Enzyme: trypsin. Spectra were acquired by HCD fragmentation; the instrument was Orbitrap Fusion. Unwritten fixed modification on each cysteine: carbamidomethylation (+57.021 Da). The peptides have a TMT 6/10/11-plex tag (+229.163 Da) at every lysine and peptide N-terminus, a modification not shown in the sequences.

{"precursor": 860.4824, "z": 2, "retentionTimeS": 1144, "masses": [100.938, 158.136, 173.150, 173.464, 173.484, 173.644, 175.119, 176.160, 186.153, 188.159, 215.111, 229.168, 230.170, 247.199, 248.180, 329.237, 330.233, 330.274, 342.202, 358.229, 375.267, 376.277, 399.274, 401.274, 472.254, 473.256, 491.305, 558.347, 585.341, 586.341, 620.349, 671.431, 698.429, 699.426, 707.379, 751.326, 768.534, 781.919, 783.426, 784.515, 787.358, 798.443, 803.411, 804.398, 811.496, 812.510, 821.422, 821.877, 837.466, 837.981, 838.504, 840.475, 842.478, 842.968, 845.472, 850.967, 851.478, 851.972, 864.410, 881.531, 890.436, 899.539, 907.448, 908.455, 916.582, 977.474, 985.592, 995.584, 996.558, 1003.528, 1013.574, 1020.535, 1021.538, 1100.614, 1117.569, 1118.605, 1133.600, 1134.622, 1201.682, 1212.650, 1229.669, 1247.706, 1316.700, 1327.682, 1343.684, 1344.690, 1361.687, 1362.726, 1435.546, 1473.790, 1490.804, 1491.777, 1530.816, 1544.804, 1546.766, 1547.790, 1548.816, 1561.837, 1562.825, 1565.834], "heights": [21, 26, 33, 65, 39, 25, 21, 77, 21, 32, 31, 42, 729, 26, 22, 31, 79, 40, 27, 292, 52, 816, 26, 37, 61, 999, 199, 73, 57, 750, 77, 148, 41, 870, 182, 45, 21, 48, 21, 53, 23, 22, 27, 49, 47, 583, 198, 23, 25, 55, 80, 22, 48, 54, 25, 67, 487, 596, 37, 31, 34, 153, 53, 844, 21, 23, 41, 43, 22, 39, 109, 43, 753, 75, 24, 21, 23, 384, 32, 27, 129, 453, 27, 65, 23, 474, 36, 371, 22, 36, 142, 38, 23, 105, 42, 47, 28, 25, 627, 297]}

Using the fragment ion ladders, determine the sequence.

For precursor m/z 860.4824 and charge 2+: neutral mass 1718.950 Da.

y-ion ladder, read starting at the C-terminus, from H2O plus a proton (19.018):
y1 376.277: +357.259 = K(+229.16)
y2 491.305: +115.028 = D
y3 620.349: +129.044 = E
y4 707.379: +87.030 = S
y5 821.422: +114.043 = N
y6 908.455: +87.033 = S
y7 1021.538: +113.083 = L/I
y8 1134.622: +113.084 = L/I
y9 1247.706: +113.084 = L/I
y10 1362.726: +115.020 = D
Last y ion to MH+: 357.23 = Q with the terminal +229.16

b series, N-terminal residue first, counted from a proton (1.007):
b1 358.229: +357.222 = Q with the terminal +229.16
b2 473.256: +115.027 = D
b3 586.341: +113.085 = L/I
b4 699.426: +113.085 = L/I
b5 812.510: +113.084 = L/I
b6 899.539: +87.029 = S
b8 1100.614: +201.075 = a gap that may be N + S (this step gives no order)
b9 1229.669: +129.055 = E
b10 1344.690: +115.021 = D
From the last b ion to the whole peptide (MH+, less water): 357.26 = K(+229.16)

The peptide in the match is QDLIISNSEDK, at 1718.946 Da by calculation. These steps cannot tell L from I.

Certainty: confident
Fragment annotation:
mz,ion
230.170,tag ion
330.233,a1
342.202,internal DLI
358.229,b1
376.277,y1
473.256,b2
491.305,y2
558.347,a3
586.341,b3
620.349,y3
671.431,a4
699.426,b4
707.379,y4
784.515,a5
803.411,y5-H2O
804.398,y5-NH3
812.510,b5
821.422,y5
851.478,parent-H2O^2
851.972,parent-NH3^2
881.531,b6-H2O
890.436,y6-H2O
899.539,b6
908.455,y6
996.558,b7-NH3
1003.528,y7-H2O
1021.538,y7
1100.614,b8
1134.622,y8
1229.669,b9
1247.706,y9
1316.700,a10
1344.690,b10
1362.726,y10